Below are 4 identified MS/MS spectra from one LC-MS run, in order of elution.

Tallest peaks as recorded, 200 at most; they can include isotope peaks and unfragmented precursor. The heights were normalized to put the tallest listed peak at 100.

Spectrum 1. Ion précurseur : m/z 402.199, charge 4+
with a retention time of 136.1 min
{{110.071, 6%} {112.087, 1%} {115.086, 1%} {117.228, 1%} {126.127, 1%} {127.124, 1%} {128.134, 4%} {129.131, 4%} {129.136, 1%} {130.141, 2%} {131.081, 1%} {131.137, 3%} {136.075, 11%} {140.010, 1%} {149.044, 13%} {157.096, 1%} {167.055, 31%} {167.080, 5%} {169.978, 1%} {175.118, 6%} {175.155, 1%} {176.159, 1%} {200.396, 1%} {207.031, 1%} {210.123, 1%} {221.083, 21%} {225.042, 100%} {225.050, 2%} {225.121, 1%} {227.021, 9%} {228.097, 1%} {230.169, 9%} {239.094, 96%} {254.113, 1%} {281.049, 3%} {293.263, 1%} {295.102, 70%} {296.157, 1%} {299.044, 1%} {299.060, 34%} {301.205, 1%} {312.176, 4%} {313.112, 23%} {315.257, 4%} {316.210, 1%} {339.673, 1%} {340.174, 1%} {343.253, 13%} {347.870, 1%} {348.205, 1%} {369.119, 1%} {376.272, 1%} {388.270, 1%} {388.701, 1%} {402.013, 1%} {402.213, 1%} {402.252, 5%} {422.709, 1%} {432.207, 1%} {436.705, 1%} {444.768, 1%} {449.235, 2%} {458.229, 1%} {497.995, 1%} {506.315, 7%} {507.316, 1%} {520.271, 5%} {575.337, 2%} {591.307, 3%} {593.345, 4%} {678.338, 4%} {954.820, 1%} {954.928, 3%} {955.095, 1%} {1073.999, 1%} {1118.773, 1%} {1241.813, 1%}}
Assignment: [TMT6plex]-IYSAS[Phospho]PSAAHHR (prob. 0.98)
Backbone bonds with an ion: 9 of 11 | Order not shown by the fragments: A4-P6
Peak annotations:
175.12: y1
312.18: y2
449.24: y3
225.12: y3++
520.27: y4
591.31: y5
296.16: y5++
678.34: y6
339.67: y6++
254.11: y9++++
343.25: b1
506.32: b2
593.35: b3
432.21: y3-NH3
422.71: y8-H3PO4++
458.23: y9-H3PO4++
575.34: b3-H2O
315.26: a1
110.07: imm(H)
112.09: imm(R-NH3)
136.08: imm(Y)
230.17: cleaved tag
126.13: tag reporter
127.12: tag reporter
128.13: tag reporter
129.13: tag reporter
129.14: tag reporter
130.14: tag reporter
131.14: tag reporter
340.17: y6++ isotope
507.32: b2 isotope

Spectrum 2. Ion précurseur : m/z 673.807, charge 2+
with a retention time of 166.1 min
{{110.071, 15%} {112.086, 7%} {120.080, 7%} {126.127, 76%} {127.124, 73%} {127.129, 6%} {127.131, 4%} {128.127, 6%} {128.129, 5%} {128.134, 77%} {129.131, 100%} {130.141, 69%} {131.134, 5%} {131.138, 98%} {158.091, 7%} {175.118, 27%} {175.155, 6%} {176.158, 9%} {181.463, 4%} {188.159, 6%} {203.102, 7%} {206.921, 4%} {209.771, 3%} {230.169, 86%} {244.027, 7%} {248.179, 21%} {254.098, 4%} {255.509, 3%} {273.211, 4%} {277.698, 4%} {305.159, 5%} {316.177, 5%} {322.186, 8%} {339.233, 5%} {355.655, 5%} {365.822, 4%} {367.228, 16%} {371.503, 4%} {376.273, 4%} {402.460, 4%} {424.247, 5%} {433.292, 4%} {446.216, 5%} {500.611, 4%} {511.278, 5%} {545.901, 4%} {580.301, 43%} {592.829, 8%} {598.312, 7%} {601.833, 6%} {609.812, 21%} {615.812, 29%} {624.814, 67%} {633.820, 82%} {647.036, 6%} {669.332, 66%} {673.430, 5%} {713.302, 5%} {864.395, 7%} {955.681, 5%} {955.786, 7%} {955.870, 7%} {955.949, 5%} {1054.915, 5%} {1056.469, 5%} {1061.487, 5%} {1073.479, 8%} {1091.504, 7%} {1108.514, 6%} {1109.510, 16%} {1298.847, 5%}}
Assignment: [TMT6plex]-HGSS[Phospho]PYSFR (prob. 0.95)
Backbone bonds with an ion: 6 of 8 | Order not shown by the fragments: P5-S7
Peak annotations:
175.12: y1
322.19: y2
669.33: y5
367.23: b1
424.25: b2
511.28: b3
158.09: y1-NH3
305.16: y2-NH3
580.30: b4-H3PO4
339.23: a1
624.81: parent-H3PO4++
110.07: imm(H)
112.09: imm(R-NH3)
120.08: imm(F)
230.17: cleaved tag
126.13: tag reporter
127.12: tag reporter
127.13: tag reporter
127.13: tag reporter
128.13: tag reporter
128.13: tag reporter
128.13: tag reporter
129.13: tag reporter
130.14: tag reporter
131.13: tag reporter
131.14: tag reporter

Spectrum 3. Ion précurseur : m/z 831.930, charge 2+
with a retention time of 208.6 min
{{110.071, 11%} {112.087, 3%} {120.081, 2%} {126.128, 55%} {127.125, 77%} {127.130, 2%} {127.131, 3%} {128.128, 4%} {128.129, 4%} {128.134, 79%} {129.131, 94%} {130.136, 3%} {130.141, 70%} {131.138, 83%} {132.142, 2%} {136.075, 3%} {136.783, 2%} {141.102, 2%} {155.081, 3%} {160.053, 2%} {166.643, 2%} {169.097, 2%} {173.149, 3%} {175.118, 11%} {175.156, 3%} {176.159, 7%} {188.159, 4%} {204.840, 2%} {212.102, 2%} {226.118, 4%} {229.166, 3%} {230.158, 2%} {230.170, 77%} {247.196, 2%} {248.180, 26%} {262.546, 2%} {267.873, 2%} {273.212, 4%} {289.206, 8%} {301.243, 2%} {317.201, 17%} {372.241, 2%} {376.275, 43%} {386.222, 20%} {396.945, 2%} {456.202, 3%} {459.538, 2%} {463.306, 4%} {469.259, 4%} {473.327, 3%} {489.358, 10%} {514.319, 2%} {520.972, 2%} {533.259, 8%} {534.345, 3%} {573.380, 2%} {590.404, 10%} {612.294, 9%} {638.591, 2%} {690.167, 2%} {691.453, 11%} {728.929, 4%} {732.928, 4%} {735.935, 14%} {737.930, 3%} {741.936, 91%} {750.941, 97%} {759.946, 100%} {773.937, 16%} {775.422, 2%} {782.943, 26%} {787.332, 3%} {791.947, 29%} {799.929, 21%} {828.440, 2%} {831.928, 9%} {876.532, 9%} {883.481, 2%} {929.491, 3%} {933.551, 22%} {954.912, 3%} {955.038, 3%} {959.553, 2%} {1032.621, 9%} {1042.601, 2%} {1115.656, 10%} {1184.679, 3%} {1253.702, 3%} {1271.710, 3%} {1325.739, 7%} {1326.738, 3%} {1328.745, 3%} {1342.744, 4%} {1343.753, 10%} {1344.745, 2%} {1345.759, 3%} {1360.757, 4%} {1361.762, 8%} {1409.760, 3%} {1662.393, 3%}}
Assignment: [TMT6plex]-SS[Phospho]M[Oxidation]VGGGATTLK[TMT6plex] (prob. 0.95)
Backbone bonds with an ion: 8 of 11 | Order not shown by the fragments: S2-M3, G6-A8
Peak annotations:
376.28: y1
489.36: y2
590.40: y3
691.45: y4
876.53: y7
933.55: y8
1032.62: y9
317.20: b1
573.38: y3-NH3
1115.66: y10-CH4SO
386.22: b2-H3PO4
533.26: b3-H3PO4
289.21: a1
456.20: a2
782.94: parent-H3PO4++
799.93: parent-CH4SO++
831.93: parent++
230.17: cleaved tag
126.13: tag reporter
127.13: tag reporter
127.13: tag reporter
127.13: tag reporter
128.13: tag reporter
128.13: tag reporter
128.13: tag reporter
129.13: tag reporter
130.14: tag reporter
130.14: tag reporter
131.14: tag reporter
132.14: tag reporter isotope

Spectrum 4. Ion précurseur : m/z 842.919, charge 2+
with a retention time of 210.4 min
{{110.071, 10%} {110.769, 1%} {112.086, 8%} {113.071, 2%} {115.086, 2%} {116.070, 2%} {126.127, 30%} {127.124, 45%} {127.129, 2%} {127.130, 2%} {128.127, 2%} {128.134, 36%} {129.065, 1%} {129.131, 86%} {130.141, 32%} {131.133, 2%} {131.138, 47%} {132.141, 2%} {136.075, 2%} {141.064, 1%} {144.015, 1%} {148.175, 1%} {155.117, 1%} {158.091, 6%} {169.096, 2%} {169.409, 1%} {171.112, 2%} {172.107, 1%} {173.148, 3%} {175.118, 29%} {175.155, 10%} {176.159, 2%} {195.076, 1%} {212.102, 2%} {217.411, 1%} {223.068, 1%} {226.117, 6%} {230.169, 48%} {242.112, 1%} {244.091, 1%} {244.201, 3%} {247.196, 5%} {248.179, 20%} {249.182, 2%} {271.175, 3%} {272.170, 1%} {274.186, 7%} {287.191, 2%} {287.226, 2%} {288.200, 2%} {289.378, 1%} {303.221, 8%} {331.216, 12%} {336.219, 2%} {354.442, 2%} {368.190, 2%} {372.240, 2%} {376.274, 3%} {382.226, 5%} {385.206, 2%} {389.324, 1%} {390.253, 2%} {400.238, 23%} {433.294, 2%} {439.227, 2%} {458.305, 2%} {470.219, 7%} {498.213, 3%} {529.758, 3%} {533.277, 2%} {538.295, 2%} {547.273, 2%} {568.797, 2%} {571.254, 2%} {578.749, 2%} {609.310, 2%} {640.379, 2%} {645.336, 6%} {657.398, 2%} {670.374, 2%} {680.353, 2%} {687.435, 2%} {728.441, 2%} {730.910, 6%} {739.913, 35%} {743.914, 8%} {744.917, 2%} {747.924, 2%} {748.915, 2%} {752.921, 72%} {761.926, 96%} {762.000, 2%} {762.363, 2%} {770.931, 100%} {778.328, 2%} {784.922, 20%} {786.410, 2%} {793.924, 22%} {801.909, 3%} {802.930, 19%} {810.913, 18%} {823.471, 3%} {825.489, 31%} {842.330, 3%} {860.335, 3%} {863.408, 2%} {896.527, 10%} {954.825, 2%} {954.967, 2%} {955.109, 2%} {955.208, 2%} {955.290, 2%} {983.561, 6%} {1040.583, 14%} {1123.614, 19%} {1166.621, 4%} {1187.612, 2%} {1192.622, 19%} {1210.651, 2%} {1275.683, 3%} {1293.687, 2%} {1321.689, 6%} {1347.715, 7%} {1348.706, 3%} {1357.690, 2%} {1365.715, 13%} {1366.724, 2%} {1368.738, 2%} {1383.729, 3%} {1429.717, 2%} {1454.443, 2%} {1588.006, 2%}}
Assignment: [TMT6plex]-TS[Phospho]M[Oxidation]GSAPAGAAAVIR (prob. 0.98)
Backbone bonds with an ion: 11 of 14 | Order not shown by the fragments: G9-A11, A12-V13
Peak annotations:
175.12: y1
288.20: y2
458.31: y4
657.40: y7
728.44: y8
825.49: y9
896.53: y10
983.56: y11
1040.58: y12
1187.61: y13
331.22: b1
498.21: b2
860.34: b6
158.09: y1-NH3
271.18: y2-NH3
640.38: y7-NH3
1123.61: y13-CH4SO
400.24: b2-H3PO4
547.27: b3-H3PO4
762.36: b6-H3PO4
303.22: a1
470.22: a2
793.92: parent-H3PO4++
810.91: parent-CH4SO++
226.12: int(PAG)
368.19: int(PAGAA)
439.23: int(PAGAAA)
112.09: imm(R-NH3)
230.17: cleaved tag
126.13: tag reporter
127.12: tag reporter
127.13: tag reporter
127.13: tag reporter
128.13: tag reporter
128.13: tag reporter
129.13: tag reporter
130.14: tag reporter
131.13: tag reporter
131.14: tag reporter
132.14: tag reporter isotope

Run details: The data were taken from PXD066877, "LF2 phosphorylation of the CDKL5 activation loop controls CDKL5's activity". Sample from Chlamydomonas reinhardtii. Sample details: method: TMT 6-plex, Q Exactive Plus. Enzyme: trypsin. Fragmented using HCD.